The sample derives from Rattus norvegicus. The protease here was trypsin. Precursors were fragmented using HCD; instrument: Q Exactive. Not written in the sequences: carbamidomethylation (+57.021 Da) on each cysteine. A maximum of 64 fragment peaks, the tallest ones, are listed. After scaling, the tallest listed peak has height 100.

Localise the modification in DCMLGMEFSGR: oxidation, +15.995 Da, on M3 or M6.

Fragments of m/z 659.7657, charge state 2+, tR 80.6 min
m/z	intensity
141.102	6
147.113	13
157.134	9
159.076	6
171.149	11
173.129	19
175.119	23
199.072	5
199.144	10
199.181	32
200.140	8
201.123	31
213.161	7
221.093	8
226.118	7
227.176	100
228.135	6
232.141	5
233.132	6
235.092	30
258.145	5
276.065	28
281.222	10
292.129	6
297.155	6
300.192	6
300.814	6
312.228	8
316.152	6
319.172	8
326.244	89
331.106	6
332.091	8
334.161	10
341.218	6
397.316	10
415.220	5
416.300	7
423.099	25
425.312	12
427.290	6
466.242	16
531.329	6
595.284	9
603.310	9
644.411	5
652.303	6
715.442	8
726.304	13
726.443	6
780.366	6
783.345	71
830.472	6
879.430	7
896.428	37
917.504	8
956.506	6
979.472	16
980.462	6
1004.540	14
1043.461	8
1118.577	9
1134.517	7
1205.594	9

Take b3 at 423.099, y7 at 783.345 and y8 at 896.428: this evidence fits M3 and not M6. Site assignment: M3 (DCM[Oxidation]LGMEFSGR).

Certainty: 0.99
Fragment matches: 783.345 = y7, 896.428 = y8, 276.065 = b2, 423.099 = b3, 175.119 = y1, 979.472 = y9-CH4SO, 466.242 = y4, 595.284 = y5, 319.172 = y3, 1043.461 = y9, 292.129 = int(FSG), 232.141 = y2